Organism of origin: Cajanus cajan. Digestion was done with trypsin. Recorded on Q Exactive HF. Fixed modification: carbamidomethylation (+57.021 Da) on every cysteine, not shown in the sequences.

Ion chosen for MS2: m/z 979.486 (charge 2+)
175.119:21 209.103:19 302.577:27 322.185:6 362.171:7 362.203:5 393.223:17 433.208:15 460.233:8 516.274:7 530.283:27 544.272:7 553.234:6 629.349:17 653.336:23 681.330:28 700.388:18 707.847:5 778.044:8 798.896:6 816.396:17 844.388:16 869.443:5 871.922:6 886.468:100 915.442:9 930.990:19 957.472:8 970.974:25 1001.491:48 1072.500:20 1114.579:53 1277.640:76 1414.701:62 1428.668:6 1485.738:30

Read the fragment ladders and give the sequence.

The neutral mass is 1956.957 Da for the 2+ precursor at m/z 979.486.

We read the y series from the C-terminus, starting from water plus a proton (19.018):
y1 175.119: +156.101 = R
y2 322.185: +147.066 = F
y3 393.223: +71.038 = A
y4 530.283: +137.060 = H
y5 629.349: +99.066 = V
y6 700.388: +71.039 = A
y7 886.468: +186.080 = W
y8 1001.491: +115.023 = D
y9 1114.579: +113.088 = L/I
y10 1277.640: +163.061 = Y
y11 1414.701: +137.061 = H
y12 1485.738: +71.037 = A
Remaining mass between the last y ion and MH+: 472.23 = a gap (residues unknown)

Series: b; read from: N-terminus; start: a proton (1.007):
b ion 544.272: +543.265 = a gap (residues unknown)
b ion 681.330: +137.058 = H
b ion 844.388: +163.058 = Y
b ion 957.472: +113.084 = L/I
b ion 1072.500: +115.028 = D
b ion 1428.668: +356.168 = a gap (residues unknown)

Reading, N- to C-terminus: <472.23>AHYLDWAVHAFR (unresolved stretches are given as masses). L = Leu or Ile.

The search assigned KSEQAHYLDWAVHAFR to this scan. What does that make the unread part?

The gap of 472.23 is KSEQ, calculated 472.228.
Peptide mass: 1956.959 Da (calculated).

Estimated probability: 99%
Peak annotations: 175.119 y1; 209.103 AH internal; 322.185 y2; 393.223 y3; 516.274 a5; 530.283 y4; 544.272 b5; 629.349 y5; 653.336 a6; 681.330 b6; 700.388 y6; 707.847 y11^2; 798.896 y13-NH3^2; 816.396 a7; 844.388 b7; 869.443 y7-NH3; 871.922 y14^2; 886.468 y7; 915.442 y15^2; 957.472 b8; 970.974 precursor-NH3^2; 1001.491 y8; 1072.500 b9; 1114.579 y9; 1277.640 y10; 1414.701 y11; 1428.668 b12; 1485.738 y12